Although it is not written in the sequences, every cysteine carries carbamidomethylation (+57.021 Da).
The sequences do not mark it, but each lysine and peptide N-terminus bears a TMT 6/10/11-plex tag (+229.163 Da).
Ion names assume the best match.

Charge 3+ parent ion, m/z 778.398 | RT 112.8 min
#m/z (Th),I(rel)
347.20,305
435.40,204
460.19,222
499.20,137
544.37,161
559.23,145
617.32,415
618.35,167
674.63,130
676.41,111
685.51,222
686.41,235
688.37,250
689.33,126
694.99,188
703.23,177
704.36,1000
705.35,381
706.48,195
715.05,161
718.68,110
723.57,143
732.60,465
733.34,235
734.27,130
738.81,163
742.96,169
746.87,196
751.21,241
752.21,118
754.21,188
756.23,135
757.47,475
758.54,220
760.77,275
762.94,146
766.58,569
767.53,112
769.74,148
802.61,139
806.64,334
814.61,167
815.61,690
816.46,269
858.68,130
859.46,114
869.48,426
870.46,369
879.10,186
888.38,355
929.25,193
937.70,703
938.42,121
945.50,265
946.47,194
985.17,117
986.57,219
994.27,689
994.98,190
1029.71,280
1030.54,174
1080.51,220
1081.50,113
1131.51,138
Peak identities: 347.20: y3; 460.19: y4; 559.23: y5; 688.37: y6; 945.50: y9; 1131.51: y11; 674.63: y13++; 738.81: y14++; 815.61: y16++; 617.32: b4; 704.36: b5; 986.57: b8; 694.99: b12++; 723.57: b13++; 937.70: b17++; 994.27: b18++; 1029.71: b19++; 1080.51: b20++; 766.58: b14++ or y15++; 888.38: y8 or b16++; 618.35: b4 iso1; 689.33: y6 iso1; 705.35: b5 iso1; 946.47: y9 iso1
Proposed peptide: SQTASPGQTN[+0.9840]GEGSLEVLATR
Probability correct: 0.95
Other candidates: nothing close
Mods: deamidation on N10
Molecular formula: C93[13C]4H162N27[15N]O38
Share of listed intensity explained: 50%
Cleavages seen: 13 of 20
Protein's organism: Mus musculus

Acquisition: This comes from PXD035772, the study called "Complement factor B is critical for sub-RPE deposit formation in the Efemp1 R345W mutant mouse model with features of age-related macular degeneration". The material is from Mus musculus. The digestion used trypsin. Instrument: Orbitrap Fusion Lumos; fragmentation: CID. MS2 resolution: low (0.5 m/z tolerance).